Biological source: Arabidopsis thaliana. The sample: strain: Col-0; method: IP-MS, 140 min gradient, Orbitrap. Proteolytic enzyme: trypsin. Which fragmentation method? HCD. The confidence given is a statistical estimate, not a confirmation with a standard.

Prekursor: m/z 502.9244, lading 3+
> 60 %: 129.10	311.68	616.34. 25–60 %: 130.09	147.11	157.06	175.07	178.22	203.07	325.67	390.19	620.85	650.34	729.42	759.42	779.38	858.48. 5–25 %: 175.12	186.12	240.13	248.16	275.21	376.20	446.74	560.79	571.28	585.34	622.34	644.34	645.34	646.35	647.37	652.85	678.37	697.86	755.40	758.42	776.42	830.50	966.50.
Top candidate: SDAIDRDLAM[Oxidation]QKK
Match probability: 0.90
Modifications: oxidation on M10
Chemical formula: C61H107N19O23S
Intensity explained: 31%
Bonds covered: 4 of 12
Residues the ladder does not order: S1-D2, A3-I4, D5-Q11
Interpreted peaks:
mz,ion
129.10,y1-H2O
203.07,b2
147.11,y1
620.85,y11-CH4SO^2+
175.07,a2
130.09,y1-NH3
652.85,y11^2+
275.21,y2
644.34,y11-NH3^2+
560.79,y9^2+
Probable co-eluting peptide: INREHEILAQER (3+, m/z 503.27): y1 175.12, y5 616.34, b5 650.34, y6 729.42, b6 779.38